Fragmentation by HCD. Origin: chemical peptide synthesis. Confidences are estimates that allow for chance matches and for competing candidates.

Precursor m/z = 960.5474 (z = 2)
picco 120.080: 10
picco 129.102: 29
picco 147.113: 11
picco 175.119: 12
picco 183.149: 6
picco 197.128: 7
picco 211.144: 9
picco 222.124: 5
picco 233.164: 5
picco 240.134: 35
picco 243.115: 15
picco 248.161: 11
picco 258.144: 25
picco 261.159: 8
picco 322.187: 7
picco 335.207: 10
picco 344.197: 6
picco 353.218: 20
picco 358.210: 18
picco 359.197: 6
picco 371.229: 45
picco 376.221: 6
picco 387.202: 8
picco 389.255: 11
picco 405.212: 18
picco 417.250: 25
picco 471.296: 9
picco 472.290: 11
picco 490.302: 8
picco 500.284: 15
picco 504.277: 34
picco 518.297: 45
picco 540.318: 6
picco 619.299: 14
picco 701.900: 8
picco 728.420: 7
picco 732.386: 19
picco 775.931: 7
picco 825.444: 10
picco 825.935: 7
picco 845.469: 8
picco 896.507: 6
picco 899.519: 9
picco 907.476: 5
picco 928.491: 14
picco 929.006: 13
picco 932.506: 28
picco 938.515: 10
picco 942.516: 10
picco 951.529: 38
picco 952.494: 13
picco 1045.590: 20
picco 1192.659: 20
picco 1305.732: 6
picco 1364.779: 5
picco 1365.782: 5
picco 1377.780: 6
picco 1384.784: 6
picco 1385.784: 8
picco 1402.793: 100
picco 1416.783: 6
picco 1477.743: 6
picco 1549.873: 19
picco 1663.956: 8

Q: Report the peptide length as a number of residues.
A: It has 17 residues.

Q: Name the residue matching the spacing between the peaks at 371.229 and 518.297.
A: The interval measures 147.068 and matches phenylalanine (F), residue mass 147.068.

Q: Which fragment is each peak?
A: {"120.080": "Imm-F", "129.102": "y1-H2O", "147.113": "y1", "183.149": "PL-CO internal", "211.144": "PL internal", "233.164": "LF-CO internal", "240.134": "b2-H2O", "248.161": "y2", "258.144": "b2", "261.159": "LF internal", "353.218": "b3-H2O", "358.210": "y3-H2O", "359.197": "y3-NH3", "371.229": "b3", "376.221": "y3", "389.255": "KLF internal", "471.296": "LFPL internal", "490.302": "a4", "500.284": "b4-H2O", "504.277": "y5", "518.297": "b4", "619.299": "y6", "701.900": "y13^2", "732.386": "y7", "845.469": "y8", "932.506": "y9", "951.529": "prec-H2O^2", "1045.590": "y10", "1192.659": "y11", "1305.732": "y12", "1384.784": "y13-H2O", "1385.784": "y13-H2O M+1", "1402.793": "y13", "1549.873": "y14"}

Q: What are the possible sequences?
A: EKLFPLFLSILDGAQTK
Reliability: near certain
Could also be: n/a

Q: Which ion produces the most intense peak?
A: You are looking at y13 at m/z 1402.793, which corresponds to the last 13 residues (PLFLSILDGAQTK), charge 1+.

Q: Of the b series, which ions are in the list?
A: b2, b3 and b4.

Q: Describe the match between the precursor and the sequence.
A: Calculated m/z 960.5457 implies an error of +1.8 ppm.